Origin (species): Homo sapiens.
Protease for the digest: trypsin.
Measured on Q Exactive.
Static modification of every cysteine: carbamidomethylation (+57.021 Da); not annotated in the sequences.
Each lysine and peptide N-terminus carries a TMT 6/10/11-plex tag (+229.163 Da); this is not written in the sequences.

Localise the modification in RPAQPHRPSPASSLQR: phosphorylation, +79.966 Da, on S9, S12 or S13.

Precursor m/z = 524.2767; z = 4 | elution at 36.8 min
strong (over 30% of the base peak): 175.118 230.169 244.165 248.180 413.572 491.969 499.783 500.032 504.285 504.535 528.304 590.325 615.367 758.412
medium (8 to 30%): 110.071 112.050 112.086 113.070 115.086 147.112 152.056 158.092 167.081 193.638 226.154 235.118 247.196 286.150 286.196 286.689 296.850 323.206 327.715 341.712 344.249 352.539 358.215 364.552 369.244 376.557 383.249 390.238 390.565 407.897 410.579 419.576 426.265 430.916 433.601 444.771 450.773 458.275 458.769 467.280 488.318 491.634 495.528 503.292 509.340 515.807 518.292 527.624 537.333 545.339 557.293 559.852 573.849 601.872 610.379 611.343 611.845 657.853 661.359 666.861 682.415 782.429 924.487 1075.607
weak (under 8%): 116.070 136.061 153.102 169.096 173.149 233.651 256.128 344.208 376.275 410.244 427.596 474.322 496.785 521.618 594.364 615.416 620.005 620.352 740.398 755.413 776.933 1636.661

The modification must be on S9, not on S12, to fit y5 at 590.325, y6 at 661.359 and y7 at 758.412. The fragment evidence, y5 at 590.325, y6 at 661.359 and y7 at 758.412, agrees with S9 but not with S13. The site turns out to be S9: RPAQPHRPS[+79.9663]PASSLQR.

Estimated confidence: firm, 99%
Labelled peaks: y7 at 758.412, prec-H3PO4^4+ isotope at 500.032, y1 at 175.118, prec-H3PO4^4+ at 499.783, cleaved tag at 230.169, y5 at 590.325, b7-NH3^2+ at 528.304, b7^3+ at 358.215, y6 at 661.359, y12-H3PO4^2+ at 657.853, immonium R-NH3 at 112.086, b3-NH3 at 537.333, b5^2+ at 390.238, b8^3+ at 390.565, y4 at 503.292, b6^2+ at 458.769, y2-NH3 at 286.150, b4^2+ at 341.712, y9-H3PO4 at 924.487, b4 at 682.415, immonium H at 110.071, y1-NH3 at 158.092, b1^2+ at 193.638, int PAS at 256.128, b2-NH3^2+ at 233.651, y7-H2O at 740.398